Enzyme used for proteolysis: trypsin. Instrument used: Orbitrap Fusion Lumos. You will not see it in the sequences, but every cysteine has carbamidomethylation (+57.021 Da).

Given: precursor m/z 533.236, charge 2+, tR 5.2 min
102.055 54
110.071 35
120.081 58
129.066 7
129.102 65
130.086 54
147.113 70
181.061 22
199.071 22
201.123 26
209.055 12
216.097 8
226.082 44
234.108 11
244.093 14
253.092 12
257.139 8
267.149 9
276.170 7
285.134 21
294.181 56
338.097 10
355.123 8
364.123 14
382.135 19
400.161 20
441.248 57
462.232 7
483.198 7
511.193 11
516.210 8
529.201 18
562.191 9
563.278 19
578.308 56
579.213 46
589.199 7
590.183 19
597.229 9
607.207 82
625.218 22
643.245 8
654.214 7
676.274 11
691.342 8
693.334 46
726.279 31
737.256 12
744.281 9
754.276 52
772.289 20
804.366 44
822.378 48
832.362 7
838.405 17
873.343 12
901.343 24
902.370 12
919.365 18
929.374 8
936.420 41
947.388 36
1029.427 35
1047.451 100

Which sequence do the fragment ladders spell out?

The precursor, m/z 533.236 with charge state 2+, has neutral mass 1064.457 Da.

y-ion series, C-terminus onward, starting at 19.018 (water plus a proton):
y1 147.113: +128.095 = K
y2 294.181: +147.068 = F
y3 441.248: +147.067 = F
y4 578.308: +137.060 = H
y5 693.334: +115.026 = D
y6 822.378: +129.044 = E
y7 936.420: +114.042 = N
Last y -> MH+ (whole peptide): 129.04 = E

b fragments, read from the N-terminus, starting with one proton (1.007):
b2 244.093: +243.086 = a gap that fits D + Q, or E + N, or G + W (order open)
b ion 625.218: +381.125 = a gap of unknown composition
b ion 772.289: +147.071 = F
b ion 919.365: +147.076 = F
What remains between the final b ion and the whole peptide (MH+, less water)? 128.09 = K

The spectrum is assigned to ENEDHFFK, calculated mass 1064.456 Da.

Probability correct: 0.99
Annotation:
607.207  b5-H2O
147.113  y1
129.102  y1-H2O
120.081  F immonium
441.248  y3
294.181  y2
578.308  y4
102.055  a1
130.086  y1-NH3
754.276  b6-H2O
822.378  y6
693.334  y5
226.082  b2-H2O
804.366  y6-H2O
936.420  y7
110.071  H immonium
901.343  b7-H2O
625.218  b5
285.134  int HF
772.289  b6
400.161  int DHF
382.135  int EDH
529.201  int EDHF
919.365  b7
364.123  int EDH-H2O
244.093  b2
253.092  int DH
597.229  a5
257.139  int HF-CO
355.123  b3-H2O
216.097  a2
276.170  y2-H2O